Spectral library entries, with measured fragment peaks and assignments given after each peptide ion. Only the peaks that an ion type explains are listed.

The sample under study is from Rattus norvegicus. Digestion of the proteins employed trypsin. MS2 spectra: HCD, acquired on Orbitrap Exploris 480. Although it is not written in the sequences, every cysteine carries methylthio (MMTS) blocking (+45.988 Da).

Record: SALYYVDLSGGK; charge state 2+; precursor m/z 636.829
mass=129.102, intensity=10, annotation=y1-H2O;
mass=131.081, intensity=27, annotation=a2;
mass=136.076, intensity=40, annotation=Y immonium;
mass=147.113, intensity=11, annotation=y1;
mass=159.076, intensity=42, annotation=b2;
mass=204.135, intensity=5, annotation=y2;
mass=249.160, intensity=27, annotation=int(LY-CO);
mass=261.156, intensity=11, annotation=y3;
mass=272.161, intensity=55, annotation=b3;
mass=277.155, intensity=11, annotation=int(LY);
mass=348.188, intensity=23, annotation=y4;
mass=378.168, intensity=6, annotation=int(YVD);
mass=407.229, intensity=7, annotation=a4;
mass=435.225, intensity=6, annotation=b4;
mass=461.272, intensity=17, annotation=y5;
mass=576.300, intensity=30, annotation=y6;
mass=675.367, intensity=47, annotation=y7;
mass=838.430, intensity=100, annotation=y8;
mass=1001.494, intensity=78, annotation=y9;
mass=1114.577, intensity=16, annotation=y10
Posterior probability: 0.99

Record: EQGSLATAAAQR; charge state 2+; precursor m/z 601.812
mass=175.119, intensity=11, annotation=y1;
mass=201.124, intensity=3, annotation=int(SL);
mass=230.114, intensity=3, annotation=a2;
mass=240.098, intensity=40, annotation=b2-H2O;
mass=241.079, intensity=7, annotation=b2-NH3;
mass=258.109, intensity=15, annotation=b2;
mass=297.118, intensity=11, annotation=b3-H2O;
mass=303.179, intensity=5, annotation=y2;
mass=374.215, intensity=10, annotation=y3;
mass=384.151, intensity=22, annotation=b4-H2O;
mass=445.251, intensity=17, annotation=y4;
mass=497.234, intensity=8, annotation=b5-H2O;
mass=516.289, intensity=28, annotation=y5;
mass=528.288, intensity=5, annotation=y11-H2O++;
mass=568.274, intensity=5, annotation=b6-H2O;
mass=593.299, intensity=9, annotation=prec-NH3++;
mass=617.336, intensity=69, annotation=y6;
mass=670.363, intensity=7, annotation=y7-H2O;
mass=688.373, intensity=100, annotation=y7;
mass=801.457, intensity=33, annotation=y8;
mass=888.490, intensity=17, annotation=y9;
mass=945.511, intensity=69, annotation=y10
Posterior probability: 0.99

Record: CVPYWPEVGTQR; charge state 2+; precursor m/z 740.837
mass=136.076, intensity=7, annotation=Y immonium;
mass=159.092, intensity=14, annotation=W immonium;
mass=175.119, intensity=7, annotation=y1;
mass=221.078, intensity=16, annotation=a2;
mass=233.129, intensity=24, annotation=int(PY-CO);
mass=249.074, intensity=5, annotation=b2;
mass=261.124, intensity=41, annotation=int(PY);
mass=346.124, intensity=3, annotation=b3;
mass=393.707, intensity=4, annotation=y7++;
mass=447.203, intensity=16, annotation=int(PYW);
mass=461.251, intensity=5, annotation=y4;
mass=478.231, intensity=3, annotation=y8-NH3++;
mass=486.748, intensity=14, annotation=y8++;
mass=560.317, intensity=7, annotation=y5;
mass=616.807, intensity=17, annotation=y10++;
mass=689.362, intensity=5, annotation=y6;
mass=786.410, intensity=100, annotation=y7;
mass=972.490, intensity=31, annotation=y8;
mass=1135.549, intensity=10, annotation=y9;
mass=1232.606, intensity=17, annotation=y10
Posterior probability: 0.99

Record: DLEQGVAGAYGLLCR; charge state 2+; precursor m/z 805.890
mass=129.066, intensity=3, annotation=int(AG);
mass=136.075, intensity=6, annotation=Y immonium;
mass=175.119, intensity=6, annotation=y1;
mass=186.087, intensity=3, annotation=int(QG);
mass=201.123, intensity=28, annotation=a2;
mass=228.135, intensity=2, annotation=int(GVA);
mass=229.118, intensity=24, annotation=b2;
mass=240.098, intensity=10, annotation=int(EQ-H2O);
mass=243.134, intensity=4, annotation=int(LE);
mass=258.108, intensity=9, annotation=int(EQ);
mass=285.156, intensity=6, annotation=int(QGV);
mass=297.119, intensity=3, annotation=int(EQG-H2O);
mass=315.130, intensity=3, annotation=int(EQG);
mass=324.115, intensity=6, annotation=y2;
mass=358.161, intensity=12, annotation=b3;
mass=437.198, intensity=6, annotation=y3;
mass=486.222, intensity=3, annotation=b4;
mass=526.215, intensity=3, annotation=b5-NH3;
mass=543.241, intensity=15, annotation=b5;
mass=550.287, intensity=2, annotation=y4;
mass=607.305, intensity=13, annotation=y5;
mass=614.317, intensity=5, annotation=a6;
mass=624.303, intensity=2, annotation=b6-H2O;
mass=642.309, intensity=7, annotation=b6;
mass=713.353, intensity=3, annotation=b7;
mass=770.367, intensity=21, annotation=b8;
mass=841.406, intensity=14, annotation=b9;
mass=898.427, intensity=63, annotation=y8;
mass=969.463, intensity=100, annotation=y9;
mass=1068.531, intensity=18, annotation=y10;
mass=1125.554, intensity=53, annotation=y11;
mass=1236.593, intensity=5, annotation=y12-NH3;
mass=1253.613, intensity=15, annotation=y12;
mass=1382.668, intensity=5, annotation=y13
Posterior probability: 0.99